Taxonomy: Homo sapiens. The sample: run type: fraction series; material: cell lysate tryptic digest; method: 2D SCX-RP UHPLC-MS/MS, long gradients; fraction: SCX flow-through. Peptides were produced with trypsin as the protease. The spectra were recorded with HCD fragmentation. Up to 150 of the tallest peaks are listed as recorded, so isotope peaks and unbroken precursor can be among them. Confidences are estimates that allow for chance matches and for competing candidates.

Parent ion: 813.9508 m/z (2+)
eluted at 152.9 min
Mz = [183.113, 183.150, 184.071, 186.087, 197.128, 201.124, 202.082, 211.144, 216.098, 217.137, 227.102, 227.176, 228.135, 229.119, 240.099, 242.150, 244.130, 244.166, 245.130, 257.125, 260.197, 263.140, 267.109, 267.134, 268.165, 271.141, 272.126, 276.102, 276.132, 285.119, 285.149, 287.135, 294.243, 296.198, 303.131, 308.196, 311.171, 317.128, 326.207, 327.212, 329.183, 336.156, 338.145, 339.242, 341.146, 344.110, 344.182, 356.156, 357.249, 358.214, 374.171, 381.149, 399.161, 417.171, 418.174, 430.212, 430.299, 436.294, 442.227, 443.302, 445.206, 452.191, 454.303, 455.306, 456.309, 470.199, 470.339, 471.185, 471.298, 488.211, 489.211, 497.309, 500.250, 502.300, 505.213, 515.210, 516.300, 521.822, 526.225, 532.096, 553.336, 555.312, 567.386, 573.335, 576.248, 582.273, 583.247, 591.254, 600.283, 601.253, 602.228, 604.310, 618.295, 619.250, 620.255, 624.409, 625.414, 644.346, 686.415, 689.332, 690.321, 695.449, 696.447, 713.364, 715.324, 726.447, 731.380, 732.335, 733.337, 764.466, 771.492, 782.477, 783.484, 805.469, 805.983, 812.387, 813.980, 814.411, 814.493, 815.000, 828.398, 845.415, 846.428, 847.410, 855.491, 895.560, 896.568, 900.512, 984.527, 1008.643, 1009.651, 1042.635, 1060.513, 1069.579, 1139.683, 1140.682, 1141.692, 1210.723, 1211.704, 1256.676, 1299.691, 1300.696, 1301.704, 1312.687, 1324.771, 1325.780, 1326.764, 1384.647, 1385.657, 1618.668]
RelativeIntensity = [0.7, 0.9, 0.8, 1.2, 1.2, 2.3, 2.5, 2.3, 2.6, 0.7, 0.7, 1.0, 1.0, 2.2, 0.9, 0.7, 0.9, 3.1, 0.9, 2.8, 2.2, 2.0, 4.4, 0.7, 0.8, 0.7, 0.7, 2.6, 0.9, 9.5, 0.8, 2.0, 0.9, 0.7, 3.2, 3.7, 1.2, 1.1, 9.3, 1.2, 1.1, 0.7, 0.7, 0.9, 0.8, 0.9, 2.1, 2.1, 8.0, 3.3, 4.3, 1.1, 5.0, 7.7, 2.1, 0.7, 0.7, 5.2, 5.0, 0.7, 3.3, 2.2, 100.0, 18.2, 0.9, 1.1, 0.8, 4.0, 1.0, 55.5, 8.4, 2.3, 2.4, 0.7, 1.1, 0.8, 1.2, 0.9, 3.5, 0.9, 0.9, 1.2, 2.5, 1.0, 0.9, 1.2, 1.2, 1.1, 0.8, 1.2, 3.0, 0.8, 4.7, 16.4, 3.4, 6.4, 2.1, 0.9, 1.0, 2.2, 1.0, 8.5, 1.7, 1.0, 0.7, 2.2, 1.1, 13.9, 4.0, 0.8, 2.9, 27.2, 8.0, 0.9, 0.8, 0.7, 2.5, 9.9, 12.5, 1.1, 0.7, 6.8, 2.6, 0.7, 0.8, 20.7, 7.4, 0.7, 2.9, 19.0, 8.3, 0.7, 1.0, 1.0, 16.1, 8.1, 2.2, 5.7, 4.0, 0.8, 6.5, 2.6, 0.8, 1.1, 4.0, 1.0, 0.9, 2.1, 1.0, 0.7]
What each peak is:
183.113 int. IS-18
183.150 int. LP-28
184.071 b2-18
186.087 int. NA
201.124 int. IS
202.082 b2
211.144 int. LP
216.098 int. TN
217.137 int. ML-28
227.176 int. LI
242.150 int. AGL
245.130 int. ML
260.197 y2
268.165 int. GLP
285.119 b3-18
287.135 int. TNA
303.131 b3
308.196 int. LPP
317.128 int. NAM
329.183 int. ISAG
357.249 y3
358.214 int. MLI
399.161 b4-18
417.171 b4
418.174 int. TNAM
430.212 int. NAML
436.294 y4-18
454.303 y4
455.306 y4 M+1
456.309 y4 M+2
470.199 b5-18
471.185 b5-17
488.211 b5
489.211 b5 M+1
567.386 y5
591.254 a6
602.228 b6-17
619.250 b6
620.255 b6 M+1
624.409 y6
625.414 y6 M+1
695.449 y7
696.447 y7 M+1
732.335 b7
733.337 b7 M+1
764.466 y8-18
782.477 y8
783.484 y8 M+1
828.398 b8-17
845.415 b8
895.560 y9
896.568 y9 M+1
1008.643 y10
1009.651 y10 M+1
1060.513 b11
1139.683 y11
1140.682 y11 M+1
1141.692 y11 M+2
1210.723 y12
1324.771 y13
1325.780 y13 M+1
Peptide candidates:
  (carb)-ASTNAMLISAGLPPLK	0.99
Molecular formula: C71H123N19O22S | Calculated mass: 1625.8811 Da | Cleavages seen: 13 of 15 | Protein's organism: Homo sapiens | Neutral mass: 1625.887 Da